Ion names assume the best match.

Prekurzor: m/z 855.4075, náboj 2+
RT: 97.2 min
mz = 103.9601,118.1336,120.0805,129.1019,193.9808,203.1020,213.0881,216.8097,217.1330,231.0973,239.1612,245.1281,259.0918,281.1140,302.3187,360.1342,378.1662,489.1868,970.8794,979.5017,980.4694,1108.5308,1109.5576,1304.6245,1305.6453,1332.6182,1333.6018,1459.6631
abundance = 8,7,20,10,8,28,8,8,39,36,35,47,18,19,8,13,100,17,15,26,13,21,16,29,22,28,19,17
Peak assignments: 120.08 -> F immonium, 203.10 -> a2, 213.09 -> b2-H2O, 217.13 -> internal PF-CO, 231.10 -> b2, 245.13 -> internal PF, 259.09 -> internal EE, 281.11 -> y2, 360.13 -> b3, 378.17 -> y3, 489.19 -> b4, 979.50 -> y8, 1108.53 -> y9, 1332.62 -> b11
Top hit: TEEELEIRFNAPFD (99%)
Molecular formula: C76H112N18O27
Calculated monoisotopic mass: 1708.7944 Da
Backbone bonds with an ion: 7 of 13
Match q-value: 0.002
Taxon: Mus musculus

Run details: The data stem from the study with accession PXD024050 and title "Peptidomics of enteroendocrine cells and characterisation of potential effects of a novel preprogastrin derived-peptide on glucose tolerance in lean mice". The analysed material came from Mus musculus. FACS-sorted cells or tissue homogenised in 6 M guanidine HCl, 80% acetonitrile precipitation, HLB µElution SPE, reduction and alkylation; nano-flow LC-MS/MS on Q Exactive Plus, data-dependent acquisition, PEAKS identification. The analysis was done without digesting the sample with a protease.